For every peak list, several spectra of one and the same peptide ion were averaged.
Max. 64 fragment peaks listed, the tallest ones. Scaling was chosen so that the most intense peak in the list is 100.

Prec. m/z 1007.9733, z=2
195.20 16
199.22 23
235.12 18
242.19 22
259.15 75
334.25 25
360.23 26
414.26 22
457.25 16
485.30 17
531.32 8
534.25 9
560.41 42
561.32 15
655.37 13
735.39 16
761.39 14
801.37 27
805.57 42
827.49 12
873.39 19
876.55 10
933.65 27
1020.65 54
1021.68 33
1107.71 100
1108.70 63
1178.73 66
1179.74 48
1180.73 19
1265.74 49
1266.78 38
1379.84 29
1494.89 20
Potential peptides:
#1 EEFDDNSASSQVFWLLK [99%]
Chemical formula: C91H131N21O31
Intensity explained: 62%
Bond coverage: 9 of 16
Order not shown by the fragments: F3-D4, V12-K17
Peak assignments: 259.15 -> b2 | 805.57 -> y6 | 933.65 -> y7 | 1020.65 -> y8 | 1021.68 -> y8 isotope | 1107.71 -> y9 | 1108.70 -> y9 isotope | 1178.73 -> y10 | 1179.74 -> y10 isotope | 1265.74 -> y11 | 1266.78 -> y11 isotope | 1379.84 -> y12 | 1494.89 -> y13

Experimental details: Source species: Zea mays. Fragmented by HCD. Low-resolution MS/MS; allow 0.5 m/z on fragment masses.